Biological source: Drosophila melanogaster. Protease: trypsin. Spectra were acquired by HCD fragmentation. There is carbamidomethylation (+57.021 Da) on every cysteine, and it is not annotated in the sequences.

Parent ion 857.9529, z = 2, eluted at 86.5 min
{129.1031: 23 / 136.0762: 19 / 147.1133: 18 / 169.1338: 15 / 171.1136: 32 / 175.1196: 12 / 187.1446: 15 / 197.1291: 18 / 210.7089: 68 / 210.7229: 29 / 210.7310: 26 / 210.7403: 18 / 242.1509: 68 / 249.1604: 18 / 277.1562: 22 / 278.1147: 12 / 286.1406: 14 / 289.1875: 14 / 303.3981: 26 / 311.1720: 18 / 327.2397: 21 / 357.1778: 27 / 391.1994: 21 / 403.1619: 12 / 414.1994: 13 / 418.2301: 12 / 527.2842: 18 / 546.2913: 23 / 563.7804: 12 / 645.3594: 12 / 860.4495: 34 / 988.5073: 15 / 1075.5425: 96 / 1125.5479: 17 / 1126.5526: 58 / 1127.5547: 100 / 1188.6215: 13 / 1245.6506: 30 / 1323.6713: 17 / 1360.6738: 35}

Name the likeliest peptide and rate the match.
  LGAIDGISQSQVQEAAK (0.99)

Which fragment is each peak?
ion	m/z
y1-H2O	129.1031
y1	147.1133
b2	171.1136
b3	242.1509
internal IDG	286.1406
y3	289.1875
internal VQE	357.1778
y4	418.2301
b6	527.2842
y5	546.2913
y6	645.3594
y8	860.4495
y9	988.5073
y10	1075.5425
y11	1188.6215
y12	1245.6506
y13	1360.6738

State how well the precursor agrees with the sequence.
The computed m/z is 857.9521; the error is therefore +0.9 ppm.

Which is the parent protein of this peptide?
AT02348p (UQCR-C2, Q9VV75), residues 399 to 415.